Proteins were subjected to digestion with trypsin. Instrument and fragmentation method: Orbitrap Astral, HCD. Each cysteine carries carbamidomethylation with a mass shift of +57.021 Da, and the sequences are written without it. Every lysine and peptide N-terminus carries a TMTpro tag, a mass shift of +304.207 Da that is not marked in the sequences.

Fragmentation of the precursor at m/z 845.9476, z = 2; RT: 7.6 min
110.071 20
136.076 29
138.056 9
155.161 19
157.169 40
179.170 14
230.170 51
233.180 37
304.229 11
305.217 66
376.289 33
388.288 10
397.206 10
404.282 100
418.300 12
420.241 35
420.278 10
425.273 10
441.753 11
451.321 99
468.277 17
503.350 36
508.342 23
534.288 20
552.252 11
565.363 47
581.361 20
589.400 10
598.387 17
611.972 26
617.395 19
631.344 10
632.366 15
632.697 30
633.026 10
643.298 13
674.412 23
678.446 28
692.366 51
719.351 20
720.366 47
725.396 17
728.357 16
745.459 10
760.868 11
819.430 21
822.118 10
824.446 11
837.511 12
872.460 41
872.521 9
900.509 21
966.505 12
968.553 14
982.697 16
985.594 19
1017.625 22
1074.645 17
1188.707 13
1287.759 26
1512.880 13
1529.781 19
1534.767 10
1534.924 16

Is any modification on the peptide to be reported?
No, there is none to report.

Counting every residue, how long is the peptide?
Number of residues: 9.

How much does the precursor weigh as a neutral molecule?
1689.881 Da, calculated as (m/z − 1.00728) × 2.

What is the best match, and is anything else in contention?
DNWVFCGGK (high)

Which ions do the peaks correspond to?
y1 = 451.321; y2 = 508.342; y3 = 565.363; y4 = 725.396; y5 = 872.460; b1 = 420.241; b2 = 534.288; b3 = 720.366; b4 = 819.430; b5 = 966.505; a3 = 692.366; tag ion = 305.217
Probably co-isolated: VVNGPEILNK, charge 2, m/z 846.02; its peaks: b2 = 503.350; b3 = 617.395; b4 = 674.412; y3 = 678.446; b6 = 900.509; y6 = 1017.625; y7 = 1074.645; y9 = 1287.759